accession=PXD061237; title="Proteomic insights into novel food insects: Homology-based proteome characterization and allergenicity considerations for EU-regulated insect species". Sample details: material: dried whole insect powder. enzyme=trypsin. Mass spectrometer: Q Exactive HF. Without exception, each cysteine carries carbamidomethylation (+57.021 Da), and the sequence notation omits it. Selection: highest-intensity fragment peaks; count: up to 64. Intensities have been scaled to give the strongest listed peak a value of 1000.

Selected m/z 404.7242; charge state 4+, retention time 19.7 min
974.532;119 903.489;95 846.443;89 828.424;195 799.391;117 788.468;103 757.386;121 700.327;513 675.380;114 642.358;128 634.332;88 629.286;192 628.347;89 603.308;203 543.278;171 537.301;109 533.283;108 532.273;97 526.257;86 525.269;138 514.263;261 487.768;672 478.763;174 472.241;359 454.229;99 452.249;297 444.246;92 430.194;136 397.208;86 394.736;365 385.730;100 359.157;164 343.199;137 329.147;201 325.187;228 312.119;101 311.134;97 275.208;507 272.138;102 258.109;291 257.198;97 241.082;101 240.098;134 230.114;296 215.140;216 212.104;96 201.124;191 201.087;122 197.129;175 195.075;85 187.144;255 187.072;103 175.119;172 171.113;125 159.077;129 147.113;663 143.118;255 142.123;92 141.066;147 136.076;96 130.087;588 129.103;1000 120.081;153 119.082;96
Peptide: LTQEAVADLERN[+0.9840]KK
Reliability: high
Modifications: deamidation on N12
Elemental formula: C68H118N20O25
Bond coverage: 10 of 13
Order not shown by the fragments: L1-T2, E10-N12
Marked peaks:
974.532;119(y8) 903.489;95(y7) 846.443;89(?) 828.424;195(?) 799.391;117(?) 788.468;103(y6) 757.386;121(?) 700.327;513(?) 675.380;114(y5) 642.358;128(?) 634.332;88(?) 629.286;192(?) 628.347;89(?) 603.308;203(?) 543.278;171(b5) 537.301;109(y9++) 533.283;108(?) 532.273;97(?) 526.257;86(b5-NH3) 525.269;138(b5-H2O) 514.263;261(int. DLER) 487.768;672(y8++) 478.763;174(y8-H2O++) 472.241;359(b4) 454.229;99(b4-H2O) 452.249;297(y7++) 444.246;92(a4) 430.194;136(int. TQEA) 397.208;86(?) 394.736;365(y6++) 385.730;100(y6-H2O++) 359.157;164(int. TQE) 343.199;137(b3) 329.147;201(int. QEA) 325.187;228(b3-H2O) 312.119;101(?) 311.134;97(int. QEA-H2O) 275.208;507(y2) 272.138;102(int. RN[+0.9840]) 258.109;291(int. QE) 257.198;97(y2-H2O) 241.082;101(?) 240.098;134(int. QE-H2O) 230.114;296(int. TQ) 215.140;216(b2) 212.104;96(int. TQ-H2O) 201.124;191(?) 201.087;122(int. EA) 197.129;175(b2-H2O) 195.075;85(?) 187.144;255(a2) 187.072;103(int. AD) 175.119;172(?) 171.113;125(int. AV) 159.077;129(int. AD-CO) 147.113;663(y1) 143.118;255(int. AV-CO) 142.123;92(?) 141.066;147(?) 136.076;96(?) 130.087;588(y1-NH3) 129.103;1000(y1-H2O) 120.081;153(?) 119.082;96(?)